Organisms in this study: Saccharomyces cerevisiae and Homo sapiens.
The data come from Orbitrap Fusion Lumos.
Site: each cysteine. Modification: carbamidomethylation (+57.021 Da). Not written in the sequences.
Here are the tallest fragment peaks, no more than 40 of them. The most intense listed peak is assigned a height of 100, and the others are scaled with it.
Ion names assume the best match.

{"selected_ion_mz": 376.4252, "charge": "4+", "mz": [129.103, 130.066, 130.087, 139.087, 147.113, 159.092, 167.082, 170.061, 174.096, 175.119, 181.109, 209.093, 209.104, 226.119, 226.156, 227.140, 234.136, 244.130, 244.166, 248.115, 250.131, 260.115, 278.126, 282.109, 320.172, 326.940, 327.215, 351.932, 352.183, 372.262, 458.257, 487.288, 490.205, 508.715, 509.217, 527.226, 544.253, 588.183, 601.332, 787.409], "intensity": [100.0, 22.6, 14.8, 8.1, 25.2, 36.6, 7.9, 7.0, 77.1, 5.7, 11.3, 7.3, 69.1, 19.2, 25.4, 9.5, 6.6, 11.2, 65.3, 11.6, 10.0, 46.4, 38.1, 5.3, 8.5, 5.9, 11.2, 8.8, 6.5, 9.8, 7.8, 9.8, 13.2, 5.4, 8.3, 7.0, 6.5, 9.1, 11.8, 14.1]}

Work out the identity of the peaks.
147.113 = y1, 244.166 = y2, 372.262 = y3, 487.288 = y4, 601.332 = y5, 787.409 = y6, 458.257 = y7(2+), 209.104 = b2, 588.183 = b5, 129.103 = y1-H2O, 130.087 = y1-NH3, 226.156 = y2-H2O, 227.140 = y2-NH3, 278.126 = b3-H3PO4, 490.205 = b5-H3PO4, 181.109 = a2, 351.932 = precursor-H3PO4(4+), 244.130 = DK internal, 544.253 = DKWN internal, 159.092 = imm W, 352.183 = precursor-H3PO4(4+) isotope

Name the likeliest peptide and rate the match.
HAS[+79.9663]PDKWNDKPK
Certainty: 99%